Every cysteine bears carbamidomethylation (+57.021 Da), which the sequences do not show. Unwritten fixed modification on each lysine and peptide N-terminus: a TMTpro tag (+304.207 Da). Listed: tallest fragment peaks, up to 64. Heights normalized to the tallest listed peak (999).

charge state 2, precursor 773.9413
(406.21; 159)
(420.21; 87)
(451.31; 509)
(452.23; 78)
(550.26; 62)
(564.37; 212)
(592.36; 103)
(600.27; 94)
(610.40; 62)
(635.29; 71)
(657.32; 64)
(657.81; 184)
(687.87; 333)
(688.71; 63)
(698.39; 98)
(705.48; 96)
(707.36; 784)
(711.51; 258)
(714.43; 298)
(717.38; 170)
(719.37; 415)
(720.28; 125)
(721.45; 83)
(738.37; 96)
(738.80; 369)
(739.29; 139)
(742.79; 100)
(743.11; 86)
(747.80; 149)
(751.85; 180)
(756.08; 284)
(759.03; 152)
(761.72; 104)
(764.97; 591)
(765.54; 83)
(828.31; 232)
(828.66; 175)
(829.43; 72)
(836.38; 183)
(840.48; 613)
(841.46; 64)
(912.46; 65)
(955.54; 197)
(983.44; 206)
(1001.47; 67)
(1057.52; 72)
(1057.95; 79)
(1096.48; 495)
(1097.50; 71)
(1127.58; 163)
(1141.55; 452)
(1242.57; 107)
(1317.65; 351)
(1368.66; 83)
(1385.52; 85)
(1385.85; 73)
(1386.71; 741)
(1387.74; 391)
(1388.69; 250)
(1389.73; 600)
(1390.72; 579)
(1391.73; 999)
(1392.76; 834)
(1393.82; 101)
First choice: TWDEFLK (confidence 99%)
Elemental formula: C61[13C]14H113N11[15N]4O19
Precursor error: -0.5 ppm
Explained intensity: 33%
Cleavages seen: 6 of 6
Protein match: Alpha-glucosides-binding periplasmic protein AglE (KY5_3136, A0A291Q9P4)
Stretches of unproven order: none
Ion assignments: {"b(3)": 707.36, "y(4)": 840.48, "parent-18^2": 764.97, "y(1)": 451.31, "b(6)": 1096.48, "y(6)": 1141.55, "y(3)": 711.51, "y(2)": 564.37, "b(5)": 983.44, "y(5)": 955.54, "b(4)": 836.38, "b(1)": 406.21, "b(2)": 592.36, "y(1) 13C": 452.23, "b(6) 13C": 1097.50, "y(4) 13C": 841.46}

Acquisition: The sample derives from Streptomyces formicae. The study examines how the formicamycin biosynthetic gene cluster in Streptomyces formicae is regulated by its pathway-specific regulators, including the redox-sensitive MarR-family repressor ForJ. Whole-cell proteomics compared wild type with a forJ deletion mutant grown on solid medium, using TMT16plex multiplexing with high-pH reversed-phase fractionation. The sample: material: whole-cell biomass; medium: SFM agar; time: 5 days growth. enzyme=trypsin. How were the spectra acquired? On Orbitrap Eclipse, using CID. Fragments were measured at unit resolution, so match them within 0.5 m/z.